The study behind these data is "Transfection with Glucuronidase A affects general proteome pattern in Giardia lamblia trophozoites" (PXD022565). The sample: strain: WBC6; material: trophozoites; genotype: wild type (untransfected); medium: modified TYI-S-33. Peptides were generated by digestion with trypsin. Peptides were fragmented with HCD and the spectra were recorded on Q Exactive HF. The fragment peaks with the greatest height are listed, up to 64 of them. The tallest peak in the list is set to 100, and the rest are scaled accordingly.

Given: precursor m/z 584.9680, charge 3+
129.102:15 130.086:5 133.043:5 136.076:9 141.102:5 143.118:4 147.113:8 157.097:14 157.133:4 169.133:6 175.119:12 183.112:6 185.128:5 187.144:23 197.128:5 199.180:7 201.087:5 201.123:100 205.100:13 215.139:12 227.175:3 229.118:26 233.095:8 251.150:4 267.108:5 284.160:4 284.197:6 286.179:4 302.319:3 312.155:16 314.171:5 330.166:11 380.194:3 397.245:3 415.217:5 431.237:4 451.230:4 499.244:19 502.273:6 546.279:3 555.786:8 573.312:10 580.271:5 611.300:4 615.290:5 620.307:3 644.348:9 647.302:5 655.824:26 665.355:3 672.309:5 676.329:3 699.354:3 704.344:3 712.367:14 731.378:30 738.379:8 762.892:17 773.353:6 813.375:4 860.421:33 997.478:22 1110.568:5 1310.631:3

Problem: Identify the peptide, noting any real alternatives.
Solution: DLTIAELHESAAAQQR, 99%

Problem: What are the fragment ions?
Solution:
a2	201.123
y8	860.421
y7	731.378
y12^2	655.824
b2	229.118
LT-CO internal	187.144
y9	997.478
y9^2	499.244
y14^2	762.892
b3-H2O	312.155
y13^2	712.367
LT internal	215.139
y1	175.119
b3	330.166
y5	573.312
y6	644.348
y10^2	555.786
y4	502.273
AE internal	201.087
LT-H2O internal	197.128
IAE internal	314.171
y10	1110.568
TIAE internal	415.217
IA internal	185.128
HE internal	267.108
y3	431.237
LH internal	251.150
AELH internal	451.230
y11-H2O^2	611.300
IA-CO internal	157.133
y11^2	620.307
ELH internal	380.194

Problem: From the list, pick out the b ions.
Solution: b2 and b3.